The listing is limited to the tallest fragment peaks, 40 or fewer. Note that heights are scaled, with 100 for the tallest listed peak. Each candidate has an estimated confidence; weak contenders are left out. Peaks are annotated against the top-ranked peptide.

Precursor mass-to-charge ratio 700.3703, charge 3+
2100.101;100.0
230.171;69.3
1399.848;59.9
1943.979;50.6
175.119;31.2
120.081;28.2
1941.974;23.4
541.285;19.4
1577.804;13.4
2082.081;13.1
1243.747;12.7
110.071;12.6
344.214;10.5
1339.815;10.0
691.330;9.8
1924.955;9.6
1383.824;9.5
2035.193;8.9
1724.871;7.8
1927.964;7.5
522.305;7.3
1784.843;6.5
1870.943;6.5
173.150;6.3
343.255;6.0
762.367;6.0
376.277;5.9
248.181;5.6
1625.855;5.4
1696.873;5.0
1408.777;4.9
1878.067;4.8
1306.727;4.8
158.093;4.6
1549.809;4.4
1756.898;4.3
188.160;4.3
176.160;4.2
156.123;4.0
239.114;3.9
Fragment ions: 175.119 y(1) +R; 522.305 y(4) +FLS; 1408.777 y(10); 344.214 b(1) +(tmt)-N; 691.330 b(4) +MSE; 762.367 b(5) +A; 1577.804 b(10); 1724.871 b(11) +F; 158.093 y(1)-NH3; 1549.809 a(10); 1696.873 a(11); 120.081 Imm-F; 230.171 intact tag
Top candidate: (tmt)-NMSEAQSK(tmt)NEFLSR (90%)
Share of listed intensity explained: 33% | Bond coverage: 6 of 13 | Protein: Centrosomal protein of 290 kDa (CEP290, O15078) | Order not fixed by the main ion series: M2-E4, Q6-E10, L12-S13

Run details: Sample origin: Homo sapiens. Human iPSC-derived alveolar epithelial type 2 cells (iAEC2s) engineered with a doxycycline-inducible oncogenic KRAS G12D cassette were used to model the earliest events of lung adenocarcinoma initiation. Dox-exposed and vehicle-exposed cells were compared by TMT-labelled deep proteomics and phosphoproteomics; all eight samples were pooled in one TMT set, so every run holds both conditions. Sample details: strain: iPSC line with NKX2-1 GFP and SFTPC tdTomato reporters; material: iPSC-derived alveolar epithelial type 2 cells; genotype: doxycycline-inducible KRAS G12D in AAVS1; extract: whole proteome; tmt mix: doxycycline vs vehicle. The peptides come from proteins digested with trypsin. Run on Q Exactive HF-X. Note that fragments of known charge are reported as if singly charged.